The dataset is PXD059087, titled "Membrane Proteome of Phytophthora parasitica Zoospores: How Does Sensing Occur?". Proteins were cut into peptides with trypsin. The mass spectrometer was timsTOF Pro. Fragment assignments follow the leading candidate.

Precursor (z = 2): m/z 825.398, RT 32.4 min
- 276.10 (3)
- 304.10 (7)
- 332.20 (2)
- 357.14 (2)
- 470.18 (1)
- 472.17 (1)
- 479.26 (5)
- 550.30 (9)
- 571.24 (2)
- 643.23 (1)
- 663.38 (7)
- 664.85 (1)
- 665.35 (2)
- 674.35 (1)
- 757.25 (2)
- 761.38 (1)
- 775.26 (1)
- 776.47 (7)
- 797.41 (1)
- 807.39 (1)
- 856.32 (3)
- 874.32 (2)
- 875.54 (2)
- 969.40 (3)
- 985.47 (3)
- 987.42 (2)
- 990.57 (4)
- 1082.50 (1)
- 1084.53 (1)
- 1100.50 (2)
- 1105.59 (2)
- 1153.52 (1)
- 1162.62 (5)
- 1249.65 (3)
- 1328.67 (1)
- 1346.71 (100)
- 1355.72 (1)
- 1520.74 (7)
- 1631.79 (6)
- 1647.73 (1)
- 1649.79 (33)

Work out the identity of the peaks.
{"a2": 276.10, "b2": 304.10, "y3": 332.20, "int PSGD": 357.14, "b4-H2O": 470.18, "int PSGDD": 472.17, "y4": 479.26, "y5": 550.30, "int PSGDDV": 571.24, "y6": 663.38, "y13-H2O 2+": 664.85, "y13-NH3 2+": 665.35, "b7-H2O": 757.25, "b7": 775.26, "y7": 776.47, "b8-H2O": 856.32, "b8": 874.32, "y8": 875.54, "b9-H2O": 969.40, "b9": 987.42, "y9": 990.57, "b10-H2O": 1082.50, "b10": 1100.50, "y10": 1105.59, "b11-H2O": 1153.52, "y11": 1162.62, "y12": 1249.65, "y13-H2O": 1328.67, "y13": 1346.71, "y14": 1520.74, "p": 1649.79}

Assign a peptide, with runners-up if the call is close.
EC(pam)PSGDDVLLAFGQK
Probability correct: 0.90

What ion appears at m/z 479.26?
m/z: 479.26 | Ion: y4 | Description: the last 4 residues (FGQK), charge 1+

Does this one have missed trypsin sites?
None.

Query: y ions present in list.
y3, y4, y5, y6, y7, y8, y9, y10, y11, y12, y13 and y14.

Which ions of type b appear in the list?
b2, b7, b8, b9 and b10.